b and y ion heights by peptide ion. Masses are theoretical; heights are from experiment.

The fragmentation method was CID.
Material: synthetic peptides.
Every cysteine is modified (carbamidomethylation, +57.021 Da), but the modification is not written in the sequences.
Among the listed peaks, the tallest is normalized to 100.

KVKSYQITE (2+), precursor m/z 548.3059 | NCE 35
228.171:11 "b2+", 249.108:68 "y2+", 356.266:12 "b3+", 362.192:7 "y3+", 367.713:2 "b6++", 424.255:14 "b7++",
434.724:3 "y7++", 443.298:8 "b4+", 474.779:70 "b8++", 484.258:15 "y8++", 490.251:10 "y4+", 606.361:13 "b5+",
653.314:4 "y5+", 734.420:27 "b6+", 740.346:6 "y6+", 847.504:100 "b7+", 868.441:21 "y7+", 948.551:18 "b8+",
967.509:23 "y8+"

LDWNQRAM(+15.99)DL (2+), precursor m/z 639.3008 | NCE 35
229.118:6 "b2+", 247.129:7 "y2+", 394.164:14 "y3+", 415.198:7 "b3+", 442.722:4 "b7++", 465.201:12 "y4+",
516.240:59 "b8++", 525.245:82 "y8++", 529.241:8 "b4+", 573.753:100 "b9++", 582.759:26 "y9++", 621.302:62 "y5+",
657.299:8 "b5+", 749.361:19 "y6+", 813.400:22 "b6+", 863.404:27 "y7+", 884.437:26 "b7+", 1031.473:15 "b8+",
1049.483:10 "y8+", 1146.500:2 "b9+", 1164.510:4 "y9+"

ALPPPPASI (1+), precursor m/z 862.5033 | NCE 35
484.277:4 "y5+", 581.329:3 "y6+", 644.377:1 "b7+", 678.382:100 "y7+", 731.409:2 "b8+"

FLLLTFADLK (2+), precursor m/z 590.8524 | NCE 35
260.197:11 "y2+", 261.160:53 "b2+", 374.244:40 "b3+", 375.224:17 "y3+", 446.261:8 "y4+", 487.328:19 "b4+",
593.329:5 "y5+", 694.377:77 "y6+", 735.444:4 "b6+", 806.481:4 "b7+", 807.461:69 "y7+", 920.545:100 "y8+",
921.508:68 "b8+", 1033.629:3 "y9+", 1034.592:4 "b9+"

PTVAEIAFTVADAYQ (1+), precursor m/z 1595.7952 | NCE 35
496.204:2 "y4+", 498.256:5 "b5+", 567.241:7 "y5+", 611.340:17 "b6+", 666.309:6 "y6+", 682.377:24 "b7+",
767.357:7 "y7+", 829.445:38 "b8+", 914.425:10 "y8+", 930.493:20 "b9+", 985.463:13 "y9+", 1029.562:16 "b10+",
1098.547:8 "y10+", 1100.599:28 "b11+", 1215.626:72 "b12+", 1227.589:3 "y11+", 1286.663:90 "b13+", 1298.626:2 "y12+",
1449.726:100 "b14+"

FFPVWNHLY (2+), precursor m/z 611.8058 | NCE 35
295.165:17 "y2+", 392.197:1 "b3+", 464.737:100 "y7++", 491.265:2 "b4+", 521.269:5 "b8++", 538.272:2 "y8++",
546.267:3 "y4+", 677.345:1 "b5+", 732.346:10 "y5+", 831.415:2 "y6+", 928.468:57 "y7+", 1041.531:1 "b8+"

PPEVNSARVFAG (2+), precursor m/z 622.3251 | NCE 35
195.113:3 "b2+", 294.145:3 "y3+", 310.679:1 "y6++", 324.155:13 "b3+", 393.213:1 "y4+", 423.224:10 "b4+",
426.222:20 "b8++", 460.751:1 "y9++", 475.756:11 "b9++", 525.272:8 "y10++", 537.267:6 "b5+", 549.314:46 "y5+",
573.799:100 "y11++", 584.809:49 "b11++", 695.336:1 "b7+", 707.383:25 "y7+", 821.426:64 "y8+", 851.437:4 "b8+",
920.495:57 "y9+", 950.505:4 "b9+", 1049.537:30 "y10+", 1097.574:2 "b10+", 1146.590:45 "y11+"

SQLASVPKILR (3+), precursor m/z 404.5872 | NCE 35
216.098:14 "b2+", 313.721:2 "y5++", 329.182:3 "b3+", 442.290:19 "y8++", 498.832:100 "y9++", 626.435:1 "y5+"

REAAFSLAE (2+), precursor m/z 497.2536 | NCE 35
148.060:10 "y1+", 219.098:20 "y2+", 332.182:3 "y3+", 388.208:19 "b7++", 419.214:14 "y4+", 423.727:100 "b8++",
428.225:4 "b4+", 566.282:3 "y5+", 575.294:13 "b5+", 662.326:6 "b6+", 775.410:42 "b7+", 846.447:50 "b8+"

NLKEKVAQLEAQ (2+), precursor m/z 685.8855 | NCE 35
218.114:15 "y2+", 228.134:8 "b2+", 347.156:8 "y3+", 356.229:6 "b3+", 356.721:5 "b6++", 456.269:3 "b8++",
460.240:25 "y4+", 485.272:20 "b4+", 508.275:1 "y9++", 512.811:23 "b9++", 572.322:52 "y10++", 577.332:47 "b10++",
588.299:24 "y5+", 612.851:78 "b11++", 613.367:59 "b5+", 628.864:36 "y11++", 659.336:100 "y6+", 712.435:36 "b6+",
758.404:15 "y7+", 783.472:47 "b7+", 886.499:23 "y8+", 911.531:57 "b8+", 1015.542:49 "y9+", 1024.615:47 "b9+",
1143.637:17 "y10+", 1153.658:45 "b10+", 1224.695:23 "b11+"

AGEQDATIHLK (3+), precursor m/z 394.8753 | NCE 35
129.066:9 "b2+", 258.108:4 "b3+", 306.197:9 "y5++", 341.716:13 "y6++", 386.167:22 "b4+", 463.259:9 "y8++",
510.340:17 "y4+", 518.757:48 "b10++", 527.780:35 "y9++", 556.291:100 "y10++", 611.388:9 "y5+"

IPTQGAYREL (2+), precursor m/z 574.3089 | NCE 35
211.144:3 "b2+", 261.145:1 "y2+", 312.192:2 "b3+", 417.246:5 "y3+", 418.717:3 "y7++", 440.250:5 "b4+",
444.240:4 "b8++", 469.241:6 "y8++", 497.272:4 "b5+", 508.762:29 "b9++", 517.767:100 "y9++", 580.309:8 "y4+",
651.346:11 "y5+", 708.367:48 "y6+", 731.372:2 "b7+", 836.426:19 "y7+", 887.473:3 "b8+", 937.474:26 "y8+",
1016.516:2 "b9+", 1034.526:8 "y9+"